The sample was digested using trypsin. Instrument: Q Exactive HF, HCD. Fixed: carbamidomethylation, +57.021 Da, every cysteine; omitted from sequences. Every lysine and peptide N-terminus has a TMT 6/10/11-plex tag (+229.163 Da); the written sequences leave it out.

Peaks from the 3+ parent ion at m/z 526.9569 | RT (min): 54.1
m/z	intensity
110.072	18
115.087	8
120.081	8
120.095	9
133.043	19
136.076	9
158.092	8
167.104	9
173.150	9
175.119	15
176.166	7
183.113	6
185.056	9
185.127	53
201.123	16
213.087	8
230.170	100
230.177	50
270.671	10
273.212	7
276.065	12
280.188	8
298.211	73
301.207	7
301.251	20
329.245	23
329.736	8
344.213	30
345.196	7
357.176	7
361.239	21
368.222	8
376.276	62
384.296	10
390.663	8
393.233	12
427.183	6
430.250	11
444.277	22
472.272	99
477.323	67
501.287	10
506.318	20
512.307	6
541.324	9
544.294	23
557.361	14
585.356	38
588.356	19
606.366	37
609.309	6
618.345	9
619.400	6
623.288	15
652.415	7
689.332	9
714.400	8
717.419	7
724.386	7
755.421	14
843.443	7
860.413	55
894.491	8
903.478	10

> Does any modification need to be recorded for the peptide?
None.

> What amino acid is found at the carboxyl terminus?
Lysine [K].

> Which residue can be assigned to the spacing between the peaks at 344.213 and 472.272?
The spacing of 128.059 matches glutamine (Q), whose residue mass is 128.059.

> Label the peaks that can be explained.
y1 +K = 376.276, y2 +T = 477.323, y3 +E = 606.366, b1 +N = 344.213, b2 +Q = 472.272, b3 +L = 585.356, b5 +CD = 860.413, y3-18 = 588.356, a2 = 444.277, a3 = 557.361, imm. C(cam) = 133.043, intact tag = 230.170

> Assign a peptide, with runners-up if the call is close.
NQLCDLETK 0.99

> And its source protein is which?
DNA (cytosine-5)-methyltransferase 1 (DNMT1, P26358), residues 59 to 67.